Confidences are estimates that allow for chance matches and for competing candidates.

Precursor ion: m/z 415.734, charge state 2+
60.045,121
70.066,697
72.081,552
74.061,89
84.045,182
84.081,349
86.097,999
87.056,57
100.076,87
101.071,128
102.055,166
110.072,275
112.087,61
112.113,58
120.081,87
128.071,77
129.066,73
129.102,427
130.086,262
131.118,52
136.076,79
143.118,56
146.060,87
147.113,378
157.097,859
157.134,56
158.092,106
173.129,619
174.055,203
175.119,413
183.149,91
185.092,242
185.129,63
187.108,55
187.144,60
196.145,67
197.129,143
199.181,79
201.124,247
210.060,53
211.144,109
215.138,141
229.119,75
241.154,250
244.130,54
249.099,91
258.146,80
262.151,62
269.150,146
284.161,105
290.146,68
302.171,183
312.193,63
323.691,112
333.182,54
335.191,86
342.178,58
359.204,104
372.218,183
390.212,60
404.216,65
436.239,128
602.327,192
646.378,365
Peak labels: y1 +K (147.113), y3 +ST (335.191), y4 +T (436.239), y6 +PL (646.378), y6²⁺ (323.691), y7²⁺ +P (372.218), b2 +SP (185.092), y1-H2O (129.102), y1-NH3 (130.086), a1 (60.045), a2 (157.097), internal LTS-H2O (284.161), internal LTS (302.171), internal PLT (312.193), immonium P (70.066), immonium T (74.061), immonium K-NH3 (84.081), immonium L/I (86.097)
Peptide: SPPLTSTK 95%
Matched intensity: 49%; Backbone bonds with an ion: 5 of 7; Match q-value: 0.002; Protein match: Cell death-related nuclease 6 (crn-6, P34508); Position in protein: 207-214; Species: Caenorhabditis elegans; Observed mass: 829.453 Da

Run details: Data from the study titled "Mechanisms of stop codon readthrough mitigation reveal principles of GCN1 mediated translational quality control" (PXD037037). Species listed for the study: Caenorhabditis elegans and Homo sapiens. The proteins had been digested by trypsin. Acquisition: HCD on Q Exactive HF.